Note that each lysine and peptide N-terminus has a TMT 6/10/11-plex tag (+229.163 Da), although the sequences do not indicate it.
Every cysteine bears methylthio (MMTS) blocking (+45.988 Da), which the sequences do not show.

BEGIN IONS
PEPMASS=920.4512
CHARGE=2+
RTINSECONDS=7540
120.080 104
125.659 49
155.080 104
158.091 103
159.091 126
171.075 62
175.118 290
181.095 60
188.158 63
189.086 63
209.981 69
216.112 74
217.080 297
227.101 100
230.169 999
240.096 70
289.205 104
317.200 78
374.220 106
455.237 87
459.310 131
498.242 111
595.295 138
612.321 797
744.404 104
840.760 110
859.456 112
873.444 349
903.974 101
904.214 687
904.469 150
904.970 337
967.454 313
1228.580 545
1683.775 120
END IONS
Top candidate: SGLEQEPEEPPGWR (confidence 0.90)
Modified residues: only the fixed ones; Molecular formula: C78[13C]4H123N20[15N]O27; Explained intensity: 63%; Cleavages seen: 6 of 13; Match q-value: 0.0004; Protein match: Rho guanine nucleotide exchange factor 1 (Arhgef1, Q9Z1I6); Position in protein: 384-397; Organism: Rattus norvegicus; Observed mass: 1838.888 Da
Annotated peaks: 175.118 y1, 612.321 y5, 967.454 y8, 317.200 b1, 374.220 b2, 744.404 b5, 873.444 b6, 1228.580 b9, 158.091 y1-17, 498.242 y4-17, 595.295 y5-17, 289.205 a1, 459.310 a3, 155.080 internal PG, 227.101 internal EP, 159.091 immonium W, 230.169 tag ion

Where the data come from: The study's record names Mus musculus and Rattus norvegicus. The study asks how soluble guanylyl cyclase (GC1) alpha subunit transfers nitrosothiols to other proteins (transnitrosation) under oxidative stress, including to oxidized thioredoxin 1 and RhoA. Cysteine S-nitrosation targets were identified by TMT-labelled quantitative proteomics with biotin-switch enrichment of modified peptides. Protease used: trypsin. The experiment used Q Exactive HF as its mass spectrometer.